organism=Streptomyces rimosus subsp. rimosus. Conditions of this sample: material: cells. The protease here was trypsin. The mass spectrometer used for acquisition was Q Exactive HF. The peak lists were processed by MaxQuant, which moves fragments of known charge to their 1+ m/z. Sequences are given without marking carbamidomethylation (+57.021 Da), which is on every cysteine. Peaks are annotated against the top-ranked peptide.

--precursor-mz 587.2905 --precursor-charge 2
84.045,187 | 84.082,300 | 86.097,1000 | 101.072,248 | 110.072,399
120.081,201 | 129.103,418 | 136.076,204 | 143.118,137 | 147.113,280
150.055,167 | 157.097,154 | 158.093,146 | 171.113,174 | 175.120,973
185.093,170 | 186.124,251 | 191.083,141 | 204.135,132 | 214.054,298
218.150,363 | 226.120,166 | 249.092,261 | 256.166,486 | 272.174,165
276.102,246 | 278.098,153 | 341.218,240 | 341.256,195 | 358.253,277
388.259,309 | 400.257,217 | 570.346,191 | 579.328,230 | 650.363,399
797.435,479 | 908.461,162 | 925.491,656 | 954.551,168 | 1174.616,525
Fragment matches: y1 at 175.120, y8 at 925.491, y7 at 797.435, y6 at 650.363, b2 at 249.092, imm(Q) at 101.072, y5 at 579.328, imm(Y) at 136.076, imm(F) at 120.081, imm(Q-NH3) at 84.045, b2-CH4SO at 185.093, y8-NH3 at 908.461, y1-NH3 at 158.093
Best hit: TM[Oxidation]QFAYVAAR (prob. 99%)
Cleavages seen: 5 of 9 | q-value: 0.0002 | From protein: Actinorhodin polyketide putative beta-ketoacyl synthase 1 (SRIMR7_02395, A0ABY3YSM3) | Residues whose order the peaks leave open: T1-M2, Y6-A9